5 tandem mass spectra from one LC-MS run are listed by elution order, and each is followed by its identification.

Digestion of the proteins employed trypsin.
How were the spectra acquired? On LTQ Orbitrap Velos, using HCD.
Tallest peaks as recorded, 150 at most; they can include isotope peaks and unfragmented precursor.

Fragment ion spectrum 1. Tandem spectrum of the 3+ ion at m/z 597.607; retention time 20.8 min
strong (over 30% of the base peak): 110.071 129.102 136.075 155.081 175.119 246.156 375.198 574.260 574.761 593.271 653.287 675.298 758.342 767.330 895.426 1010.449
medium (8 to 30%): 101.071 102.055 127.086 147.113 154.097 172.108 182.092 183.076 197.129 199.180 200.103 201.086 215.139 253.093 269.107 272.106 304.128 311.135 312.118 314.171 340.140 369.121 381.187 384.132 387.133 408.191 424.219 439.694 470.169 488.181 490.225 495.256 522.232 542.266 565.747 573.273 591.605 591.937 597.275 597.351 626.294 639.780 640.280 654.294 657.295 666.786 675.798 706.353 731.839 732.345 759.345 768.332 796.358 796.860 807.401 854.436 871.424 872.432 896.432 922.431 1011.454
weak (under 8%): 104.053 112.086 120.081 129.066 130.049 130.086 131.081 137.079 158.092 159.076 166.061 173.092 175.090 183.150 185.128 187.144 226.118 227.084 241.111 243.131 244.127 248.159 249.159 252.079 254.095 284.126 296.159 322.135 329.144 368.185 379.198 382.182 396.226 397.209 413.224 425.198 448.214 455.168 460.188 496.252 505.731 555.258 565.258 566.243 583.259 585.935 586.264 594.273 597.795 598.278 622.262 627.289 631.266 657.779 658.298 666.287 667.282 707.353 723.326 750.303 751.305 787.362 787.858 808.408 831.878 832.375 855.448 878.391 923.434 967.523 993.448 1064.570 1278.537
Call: QAEIAMHDKNYDEAR
Certainty: 0.99
Other possibilities: none
Molecular formula: C74H115N23O27S; Intensity explained: 63%; Measured neutral mass: 1789.799 Da
Interpreted peaks: 110.071: imm(H); 136.075: imm(Y); 574.260: y9++; 767.330: y6; 895.426: y7; 246.156: y2; 375.198: y3; 1010.449: y8; 675.298: y11++; 653.287: y5; 175.119: y1; 574.761: y9++ isotope; 102.055: imm(E); 675.798: y11++ isotope; 253.093: int. HD; 495.256: b5-H2O; 639.780: y10++; 490.225: y4; 172.108: a2; 182.092: b2-H2O; 183.076: b2-NH3; 312.118: b3-NH3; 896.432: y7 isotope; 591.605: prec-H2O+++; 1011.454: y8 isotope; 640.280: y10++ isotope; 768.332: y6 isotope; 731.839: y12++; 311.135: b3-H2O; 314.171: int. AEI; 626.294: b6-H2O; 591.937: prec-H2O+++ isotope; 269.107: int. MH; 796.358: y13++; 424.219: b4-H2O; 101.071: a1; 654.294: y5 isotope; 796.860: y13++ isotope; 565.747: y9-NH3++; 666.786: y11-NH3++; 200.103: b2; 340.140: int. AMH; 201.086: int. AE; 439.694: b8-H2O++; 384.132: int. MHD; 381.187: int. HDK; 732.345: y12++ isotope; 455.168: int. AMHD; 104.053: imm(M); 158.092: y1-NH3; 631.266: y10-NH3++; 831.878: y14++; 750.303: y6-NH3; 425.198: b4-NH3; 329.144: b3; 448.214: y7++; 505.731: y8++; 565.258: y9-H2O++; 832.375: y14++ isotope; 244.127: int. DK; 241.111: int. MH-CO; 254.095: int. HD isotope; 787.362: y13-H2O++; 666.287: y11-H2O++; 137.079: imm(Y) isotope; 296.159: int. AEI-H2O; 751.305: y6-NH3 isotope; 185.128: int. IA; 667.282: y11-NH3++ isotope; 173.092: int. AE-CO; 382.182: b7-H2O++; 723.326: y12-NH3++; 112.086: imm(R-NH3); 787.858: y13-H2O++ isotope

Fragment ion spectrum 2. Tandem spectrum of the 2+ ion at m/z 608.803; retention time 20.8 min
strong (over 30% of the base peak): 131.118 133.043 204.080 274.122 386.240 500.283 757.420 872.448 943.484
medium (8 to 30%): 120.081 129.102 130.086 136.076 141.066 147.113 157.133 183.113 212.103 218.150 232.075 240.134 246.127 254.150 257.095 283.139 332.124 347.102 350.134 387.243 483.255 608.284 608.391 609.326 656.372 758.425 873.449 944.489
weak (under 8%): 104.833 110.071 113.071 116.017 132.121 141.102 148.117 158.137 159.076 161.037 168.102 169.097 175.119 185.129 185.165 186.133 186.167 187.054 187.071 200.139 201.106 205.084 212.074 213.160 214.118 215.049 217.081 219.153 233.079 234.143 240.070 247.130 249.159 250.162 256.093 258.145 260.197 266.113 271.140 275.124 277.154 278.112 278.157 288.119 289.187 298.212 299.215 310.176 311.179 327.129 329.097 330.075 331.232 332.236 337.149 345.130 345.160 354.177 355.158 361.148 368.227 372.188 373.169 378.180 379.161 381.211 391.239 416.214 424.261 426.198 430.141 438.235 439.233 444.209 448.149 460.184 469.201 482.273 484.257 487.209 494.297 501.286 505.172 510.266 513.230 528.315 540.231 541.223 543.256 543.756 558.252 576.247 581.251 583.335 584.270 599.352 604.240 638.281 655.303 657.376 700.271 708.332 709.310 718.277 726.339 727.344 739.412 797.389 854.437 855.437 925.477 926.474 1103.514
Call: IC[Carbamidomethyl]ADTGVNPAAK
Certainty: 0.99
Other possibilities: none
Molecular formula: C50H85N15O18S; Intensity explained: 62%; Measured neutral mass: 1215.591 Da
Interpreted peaks: 386.240: y4; 943.484: y10; 274.122: b2; 872.448: y9; 204.080: int. C[Carbamidomethyl]A-CO; 500.283: y5; 133.043: imm(C(cam)); 757.420: y8; 246.127: a2; 656.372: y7; 218.150: y2; 347.102: int. C[Carbamidomethyl]AD; 232.075: int. C[Carbamidomethyl]A; 147.113: y1; 944.489: y10 isotope; 129.102: y1-H2O; 873.449: y9 isotope; 387.243: y4 isotope; 240.134: int. PAA; 212.103: int. NP; 758.425: y8 isotope; 130.086: y1-NH3; 141.066: int. TG-H2O; 283.139: int. NPA; 483.255: y5-NH3; 501.286: y5 isotope; 354.177: int. NPAA; 599.352: y6; 657.376: y7 isotope; 169.097: int. PA; 289.187: y3; 258.145: int. TGV; 372.188: int. TGVN; 271.140: int. GVN; 854.437: y9-H2O; 448.149: int. C[Carbamidomethyl]ADT; 368.227: y4-H2O; 1103.514: y11; 925.477: y10-H2O; 200.139: y2-H2O; 217.081: int. DT; 214.118: int. VN; 373.169: int. DTGV; 275.124: b2 isotope; 543.256: y11-H2O++; 219.153: y2 isotope; 855.437: y9-H2O isotope; 187.071: int. AD; 141.102: int. PA-CO; 926.474: y10-H2O isotope; 345.160: b3; 288.119: int. ADT; 484.257: y5-NH3 isotope; 543.756: y11-H2O++ isotope; 205.084: int. C[Carbamidomethyl]A-CO isotope; 739.412: y8-H2O; 233.079: int. C[Carbamidomethyl]A isotope; 247.130: a2 isotope; 460.184: b4; 148.117: y1 isotope; 159.076: int. TG

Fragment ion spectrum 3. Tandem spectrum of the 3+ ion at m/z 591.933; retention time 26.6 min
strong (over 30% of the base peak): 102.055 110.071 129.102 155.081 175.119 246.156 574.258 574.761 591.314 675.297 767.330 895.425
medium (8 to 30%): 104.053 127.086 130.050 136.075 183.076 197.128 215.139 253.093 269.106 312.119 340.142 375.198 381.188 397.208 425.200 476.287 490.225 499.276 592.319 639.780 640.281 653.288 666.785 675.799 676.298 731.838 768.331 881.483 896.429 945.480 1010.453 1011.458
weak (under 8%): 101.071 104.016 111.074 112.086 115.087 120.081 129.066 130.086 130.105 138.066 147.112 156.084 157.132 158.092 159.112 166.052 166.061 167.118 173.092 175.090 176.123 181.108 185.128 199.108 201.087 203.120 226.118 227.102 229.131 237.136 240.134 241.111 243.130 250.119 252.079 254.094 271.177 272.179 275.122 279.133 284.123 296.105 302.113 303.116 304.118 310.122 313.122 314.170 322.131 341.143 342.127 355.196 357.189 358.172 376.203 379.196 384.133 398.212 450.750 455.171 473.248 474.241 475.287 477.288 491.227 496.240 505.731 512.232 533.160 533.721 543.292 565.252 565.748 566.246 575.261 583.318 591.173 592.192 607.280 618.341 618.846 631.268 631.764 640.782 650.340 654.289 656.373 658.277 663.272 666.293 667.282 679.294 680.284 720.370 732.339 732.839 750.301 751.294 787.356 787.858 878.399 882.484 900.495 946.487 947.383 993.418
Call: [Gln->pyro-Glu]-QAEIAMHDKNYDEAR
Certainty: 0.99
Other possibilities: none
Molecular formula: C74H112N22O27S; Intensity explained: 65%; Measured neutral mass: 1772.777 Da
Interpreted peaks: 110.071: imm(H); 574.258: y9++; 102.055: imm(E); 675.297: y11++; 155.081: a2; 175.119: y1; 246.156: y2; 574.761: y9++ isotope; 895.425: y7; 767.330: y6; 253.093: int. HD; 375.198: y3; 675.799: y11++ isotope; 183.076: b2; 653.288: y5; 312.119: b3; 490.225: y4; 1010.453: y8; 639.780: y10++; 269.106: int. MH; 136.075: imm(Y); 640.281: y10++ isotope; 896.429: y7 isotope; 397.208: a4; 340.142: int. AMH; 731.838: y12++; 104.053: imm(M); 425.200: b4; 768.331: y6 isotope; 676.298: y11++ 2nd isotope; 381.188: int. HDK; 1011.458: y8 isotope; 666.785: y11-NH3++; 455.171: int. AMHD; 565.748: y9-NH3++; 384.133: int. MHD; 575.261: y9++ 2nd isotope; 284.123: a3; 654.289: y5 isotope; 732.339: y12++ isotope; 565.252: y9-H2O++; 640.782: y10++ 2nd isotope; 241.111: int. MH-CO; 566.246: y9-NH3++ isotope; 176.123: y1 isotope; 158.092: y1-NH3; 496.240: b5; 787.356: y13-H2O++; 185.128: int. IA; 505.731: y8++; 750.301: y6-NH3; 491.227: y4 isotope; 631.268: y10-NH3++; 787.858: y13-H2O++ isotope; 166.052: b2-NH3; 512.232: int. MHDK; 229.131: y2-NH3; 112.086: imm(R-NH3); 201.087: int. AE; 313.122: b3 isotope; 667.282: y11-NH3++ isotope; 341.143: int. AMH isotope; 631.764: y10-NH3++ isotope; 993.418: y8-NH3; 314.170: int. AEI; 376.203: y3 isotope; 357.189: y3-H2O; 173.092: int. AE-CO; 398.212: a4 isotope; 157.132: int. IA-CO; 254.094: int. HD isotope; 358.172: y3-NH3; 666.293: y11-H2O++; 732.839: y12++ 2nd isotope; 878.399: y7-NH3; 101.071: imm(Q); 111.074: imm(H) isotope; 156.084: a2 isotope

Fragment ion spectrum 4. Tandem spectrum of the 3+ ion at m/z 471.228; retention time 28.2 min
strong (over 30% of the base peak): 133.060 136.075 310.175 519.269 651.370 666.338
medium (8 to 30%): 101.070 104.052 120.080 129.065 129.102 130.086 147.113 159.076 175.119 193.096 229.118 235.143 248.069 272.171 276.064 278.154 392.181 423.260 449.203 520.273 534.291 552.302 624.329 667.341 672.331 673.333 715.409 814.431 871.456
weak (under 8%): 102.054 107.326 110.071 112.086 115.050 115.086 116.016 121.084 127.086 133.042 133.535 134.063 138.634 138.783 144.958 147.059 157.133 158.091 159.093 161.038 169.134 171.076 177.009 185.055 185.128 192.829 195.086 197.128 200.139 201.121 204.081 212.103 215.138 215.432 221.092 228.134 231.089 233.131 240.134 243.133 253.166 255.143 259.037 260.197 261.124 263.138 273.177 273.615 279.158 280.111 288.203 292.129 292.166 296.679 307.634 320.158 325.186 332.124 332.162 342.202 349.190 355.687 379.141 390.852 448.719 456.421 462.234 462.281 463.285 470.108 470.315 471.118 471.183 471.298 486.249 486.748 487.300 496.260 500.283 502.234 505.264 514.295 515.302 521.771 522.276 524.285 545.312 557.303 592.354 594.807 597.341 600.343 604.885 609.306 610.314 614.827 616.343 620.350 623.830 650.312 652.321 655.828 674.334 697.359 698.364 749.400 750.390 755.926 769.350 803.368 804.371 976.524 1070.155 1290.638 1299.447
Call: LRTEGDMM[Oxidation]LAMK
Certainty: 0.90
Other possibilities: none
Molecular formula: C57H102N16O19S3; Intensity explained: 18%; Measured neutral mass: 1410.662 Da
Interpreted peaks: 147.113: y1; 129.102: y1-H2O; 672.331: b6; 104.052: imm(M); 130.086: y1-NH3; 673.333: b6 isotope; 278.154: y2; 349.190: y3; 609.306: y5; 253.166: b2-NH3; 803.368: b7; 102.054: imm(E); 557.303: b5; 610.314: y5 isotope; 462.281: y4; 545.312: y5-CH4SO; 804.371: b7 isotope; 500.283: b4; 279.158: y2 isotope; 261.124: y2-NH3; 332.162: y3-NH3; 112.086: imm(R-NH3); 674.334: b6 2nd isotope; 127.086: b2-NH3++

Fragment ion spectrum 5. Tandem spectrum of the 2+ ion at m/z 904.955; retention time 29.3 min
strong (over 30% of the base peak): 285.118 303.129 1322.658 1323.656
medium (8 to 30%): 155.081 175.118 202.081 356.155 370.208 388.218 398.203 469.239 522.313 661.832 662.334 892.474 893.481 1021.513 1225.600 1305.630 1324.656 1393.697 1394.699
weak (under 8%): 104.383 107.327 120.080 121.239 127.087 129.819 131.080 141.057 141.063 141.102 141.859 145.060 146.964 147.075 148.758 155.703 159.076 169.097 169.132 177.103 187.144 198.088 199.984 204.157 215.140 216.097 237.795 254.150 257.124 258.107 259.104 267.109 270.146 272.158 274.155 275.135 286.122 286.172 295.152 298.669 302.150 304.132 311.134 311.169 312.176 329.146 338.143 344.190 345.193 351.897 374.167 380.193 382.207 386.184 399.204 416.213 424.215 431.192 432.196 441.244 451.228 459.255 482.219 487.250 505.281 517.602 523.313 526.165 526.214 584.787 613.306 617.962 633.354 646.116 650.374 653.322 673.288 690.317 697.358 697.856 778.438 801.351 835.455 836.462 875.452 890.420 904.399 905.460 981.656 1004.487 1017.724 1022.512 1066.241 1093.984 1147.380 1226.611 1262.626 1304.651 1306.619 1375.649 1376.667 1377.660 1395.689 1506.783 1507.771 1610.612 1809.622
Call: SGGTIAPGFEGGQQPLHR
Certainty: 0.99
Other possibilities: none
Molecular formula: C78H121N25O25; Intensity explained: 80%; Measured neutral mass: 1807.895 Da
Interpreted peaks: 1322.658: y12; 1323.656: y12 isotope; 285.118: b4-H2O; 303.129: b4; 892.474: y8; 1393.697: y13; 661.832: y12++; 522.313: y4; 398.203: b5-H2O; 1394.699: y13 isotope; 1225.600: y11; 175.118: y1; 1305.630: y12-NH3; 662.334: y12++ isotope; 469.239: b6-H2O; 1021.513: y9; 155.081: int. PG; 388.218: a5; 1324.656: y12 2nd isotope; 893.481: y8 isotope; 202.081: b3; 1226.611: y11 isotope; 275.135: a4; 835.455: y7; 416.213: b5; 312.176: y2; 302.150: int. PGF; 431.192: int. PGFE; 257.124: int. QQ; 650.374: y5; 697.358: y13++; 523.313: y4 isotope; 1376.667: y13-NH3; 1506.783: y14; 145.060: b2; 1022.512: y9 isotope; 187.144: int. TI-CO; 159.076: int. GT; 1304.651: y12-H2O; 198.088: int. GGT-H2O; 459.255: a6; 487.250: b6; 120.080: imm(F); 216.097: int. GGT; 875.452: y8-NH3; 131.080: int. GT-CO; 613.306: y11++; 653.322: y12-NH3++; 286.122: b4-H2O isotope; 254.150: int. GTI-H2O; 215.140: int. TI; 399.204: b5-H2O isotope; 141.102: int. AP-CO; 505.281: y4-NH3; 836.462: y7 isotope; 1004.487: y9-NH3; 432.196: int. PGFE isotope; 295.152: y2-NH3; 272.158: int. GTI; 127.087: int. PG-CO; 778.438: y6; 697.856: y13++ isotope; 169.097: int. AP; 304.132: b4 isotope; 1377.660: y13-NH3 isotope